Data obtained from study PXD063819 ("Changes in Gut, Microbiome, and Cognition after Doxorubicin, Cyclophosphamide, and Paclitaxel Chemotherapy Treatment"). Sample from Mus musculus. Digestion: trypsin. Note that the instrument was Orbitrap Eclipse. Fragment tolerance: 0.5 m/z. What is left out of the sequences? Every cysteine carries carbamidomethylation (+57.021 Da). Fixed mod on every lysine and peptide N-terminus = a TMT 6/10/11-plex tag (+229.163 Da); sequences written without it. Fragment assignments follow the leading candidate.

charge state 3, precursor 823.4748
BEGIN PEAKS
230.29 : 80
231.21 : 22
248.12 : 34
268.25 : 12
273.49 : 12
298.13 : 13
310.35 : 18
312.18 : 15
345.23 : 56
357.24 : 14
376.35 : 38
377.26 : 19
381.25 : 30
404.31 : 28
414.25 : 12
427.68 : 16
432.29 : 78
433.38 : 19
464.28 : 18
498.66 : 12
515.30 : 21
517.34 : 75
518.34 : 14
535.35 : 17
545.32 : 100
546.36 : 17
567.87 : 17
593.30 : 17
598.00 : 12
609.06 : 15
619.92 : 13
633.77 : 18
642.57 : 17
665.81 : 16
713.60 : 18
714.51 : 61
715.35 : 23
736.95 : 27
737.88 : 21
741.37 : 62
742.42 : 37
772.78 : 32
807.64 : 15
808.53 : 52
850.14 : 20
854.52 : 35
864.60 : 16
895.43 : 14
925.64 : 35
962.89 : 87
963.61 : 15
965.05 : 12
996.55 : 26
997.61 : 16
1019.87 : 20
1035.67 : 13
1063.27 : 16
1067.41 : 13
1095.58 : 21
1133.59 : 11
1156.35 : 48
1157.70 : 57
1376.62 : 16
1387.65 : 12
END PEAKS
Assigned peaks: 376.35 -> y1 +K, 714.51 -> y4 +PQI, 1157.70 -> y7 +WTR, 736.95 -> y10²⁺ +PSM, 772.78 -> y11²⁺ +A, 864.60 -> y13²⁺ +IA, 962.89 -> y15²⁺ +PV, 345.23 -> b1 +D, 432.29 -> b2 +S, 545.32 -> b3 +L, 741.37 -> b5 +PV, 854.52 -> b6 +I, 925.64 -> b7 +A, 996.55 -> b8 +A, 414.25 -> b2-H2O, 404.31 -> a2, 517.34 -> a3, 433.38 -> b2 M+1, 546.36 -> b3 M+1, 715.35 -> y4 M+1, 742.42 -> b5 M+1, 997.61 -> b8 M+1
Potential peptides:
* DSLPVIAAPSMWTRPQIK, almost certain, 99%
Mods: only the fixed ones
Elemental formula: C107[13C]8H188N26[15N]2O29S
Error: -0.0 ppm
Bonds covered: 10 of 17
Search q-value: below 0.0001
Organism: Mus musculus
Precursor neutral mass: 2467.403 Da
Order not fixed by the main ion series: P4-V5, P9-M11, W12-R14, P15-I17